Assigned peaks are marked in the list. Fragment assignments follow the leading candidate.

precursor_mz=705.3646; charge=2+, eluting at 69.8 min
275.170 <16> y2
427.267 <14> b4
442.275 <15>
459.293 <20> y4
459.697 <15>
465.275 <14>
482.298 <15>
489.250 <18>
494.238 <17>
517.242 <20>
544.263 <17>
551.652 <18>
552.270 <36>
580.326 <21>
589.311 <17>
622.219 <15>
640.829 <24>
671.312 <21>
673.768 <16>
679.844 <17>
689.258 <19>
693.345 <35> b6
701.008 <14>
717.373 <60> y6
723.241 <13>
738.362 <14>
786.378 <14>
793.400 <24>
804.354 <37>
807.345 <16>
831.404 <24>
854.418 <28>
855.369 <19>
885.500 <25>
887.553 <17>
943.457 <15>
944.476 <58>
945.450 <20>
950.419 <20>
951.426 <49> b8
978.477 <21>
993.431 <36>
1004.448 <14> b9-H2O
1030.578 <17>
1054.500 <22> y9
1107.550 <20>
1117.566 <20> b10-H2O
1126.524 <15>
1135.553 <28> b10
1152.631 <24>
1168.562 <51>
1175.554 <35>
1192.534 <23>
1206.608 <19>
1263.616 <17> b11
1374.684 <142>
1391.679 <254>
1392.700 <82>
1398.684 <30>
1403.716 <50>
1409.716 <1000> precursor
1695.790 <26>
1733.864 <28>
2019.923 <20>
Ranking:
#1 NKLAELEEALQK with an aluminium ion in place of three protons (+23.958 Da); the site is not settled - 40%
Precursor neutral mass: 1408.715 Da

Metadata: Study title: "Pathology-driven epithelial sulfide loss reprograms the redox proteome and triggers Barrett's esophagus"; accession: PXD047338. Species sampled: Homo sapiens. Experimental condition: material: esophageal biopsy. The peptides come from proteins digested with trypsin. Instrument of acquisition: timsTOF Pro 2.